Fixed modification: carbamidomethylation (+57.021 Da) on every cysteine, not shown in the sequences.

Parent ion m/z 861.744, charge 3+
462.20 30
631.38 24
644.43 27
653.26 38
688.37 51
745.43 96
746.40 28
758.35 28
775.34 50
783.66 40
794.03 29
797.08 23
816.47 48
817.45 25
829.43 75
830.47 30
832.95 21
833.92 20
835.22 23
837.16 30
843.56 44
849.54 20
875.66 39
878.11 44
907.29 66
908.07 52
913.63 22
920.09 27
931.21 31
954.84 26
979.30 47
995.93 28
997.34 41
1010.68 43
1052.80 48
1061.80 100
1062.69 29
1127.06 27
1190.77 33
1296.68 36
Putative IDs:
- GMAAMPGAAAPAPAMPTTTAAGGGGGGAGAGK (prob. 90%)
Elemental formula: C106H175N33O36S3; Calculated mass: 2582.2040 Da; Bond coverage: 9 of 31; From protein: BZIP domain-containing protein (CHLRE_16g653300v5, A0A2K3CSZ7); Location: 240-271; Organism: Chlamydomonas reinhardtii; Order not shown by the fragments: G1-M5, P6-A9, P11-A12, P13-M15, P16-A20, G24-K32
Peak annotations: y27^2 (1061.80) | y11 (745.43) | b10 or y21^2 (829.43) | y10 (688.37) | y12 (816.47) | y22^2 (878.11) | b20-H2O^2 (875.66) | b15 (1296.68) | b30^2 or y16 (1190.77) | b5 (462.20) | y20^2 (794.03) | b9 (758.35) | y11 M+1 (746.40) | y17^2 (644.43) | b21^2 (920.09) | y12 M+1 (817.45) | y9 (631.38) | y23^2 (913.63)

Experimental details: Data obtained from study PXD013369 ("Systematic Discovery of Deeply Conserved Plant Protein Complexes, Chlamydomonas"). The material is from Chlamydomonas reinhardtii. The sample: run type: fraction series; strain: UTEX 2337 (cell wall-less); material: whole cells; extract: nuclear extract (CelLytic PN kit); method: size exclusion fractionation (BioSep-SEC-s4000), Orbitrap Fusion; fraction: 27. The sample was digested using trypsin. Fragment tolerance: 0.5 m/z.